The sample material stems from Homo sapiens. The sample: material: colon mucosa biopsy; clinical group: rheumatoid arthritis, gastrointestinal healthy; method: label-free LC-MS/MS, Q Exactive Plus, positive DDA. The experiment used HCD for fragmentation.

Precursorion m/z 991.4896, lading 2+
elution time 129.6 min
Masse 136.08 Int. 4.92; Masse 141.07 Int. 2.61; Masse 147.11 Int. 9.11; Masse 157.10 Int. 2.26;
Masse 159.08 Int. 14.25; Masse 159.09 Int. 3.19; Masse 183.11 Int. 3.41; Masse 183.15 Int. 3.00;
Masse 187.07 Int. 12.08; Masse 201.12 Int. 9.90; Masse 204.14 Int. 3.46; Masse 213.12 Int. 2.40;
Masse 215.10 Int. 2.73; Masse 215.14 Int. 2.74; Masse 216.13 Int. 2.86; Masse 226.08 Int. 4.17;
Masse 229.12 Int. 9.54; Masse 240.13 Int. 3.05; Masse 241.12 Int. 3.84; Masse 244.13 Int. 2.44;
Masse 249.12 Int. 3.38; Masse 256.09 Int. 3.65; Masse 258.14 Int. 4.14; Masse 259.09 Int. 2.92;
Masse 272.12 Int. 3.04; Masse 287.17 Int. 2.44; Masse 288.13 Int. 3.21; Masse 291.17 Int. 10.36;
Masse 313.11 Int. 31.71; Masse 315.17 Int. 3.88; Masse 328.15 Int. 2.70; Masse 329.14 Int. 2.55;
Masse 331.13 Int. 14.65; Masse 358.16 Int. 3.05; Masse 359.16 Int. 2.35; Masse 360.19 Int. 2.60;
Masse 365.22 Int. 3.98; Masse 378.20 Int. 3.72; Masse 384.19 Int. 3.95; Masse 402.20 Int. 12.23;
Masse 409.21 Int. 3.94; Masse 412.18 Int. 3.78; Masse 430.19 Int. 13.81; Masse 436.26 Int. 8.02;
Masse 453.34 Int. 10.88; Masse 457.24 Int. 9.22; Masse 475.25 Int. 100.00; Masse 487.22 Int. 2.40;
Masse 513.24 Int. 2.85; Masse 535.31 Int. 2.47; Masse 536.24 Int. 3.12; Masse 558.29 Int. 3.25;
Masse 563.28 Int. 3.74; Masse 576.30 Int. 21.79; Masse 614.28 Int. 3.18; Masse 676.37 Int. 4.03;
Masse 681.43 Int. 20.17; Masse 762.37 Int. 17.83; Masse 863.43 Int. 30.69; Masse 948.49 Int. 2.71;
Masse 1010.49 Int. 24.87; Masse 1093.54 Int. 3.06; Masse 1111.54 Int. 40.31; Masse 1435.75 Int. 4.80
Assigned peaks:
141.07	internal AS-H2O
147.11	y1
159.08	internal AS
159.09	immonium W
187.07	internal DA
204.14	y2
249.12	internal TF
272.12	internal PSS
288.13	internal TW
291.17	y3
329.14	internal PSSG
331.13	internal DASG
360.19	y4-H2O
378.20	y4
457.24	y5-H2O
475.25	y5
558.29	y6-H2O
576.30	y6
762.37	y7
863.43	y8
1010.49	y9
1093.54	y10-H2O
1111.54	y10
Best match: (ac)-TGLRDASGATFTWTPSSGK
Assignment confidence: strong, 90%
Molecular formula: C86H132N24O30; Theoretical neutral mass: 1980.9541 Da; Share of listed intensity explained: 60%; Backbone bonds with an ion: 10 of 18; Neutral mass: 1980.965 Da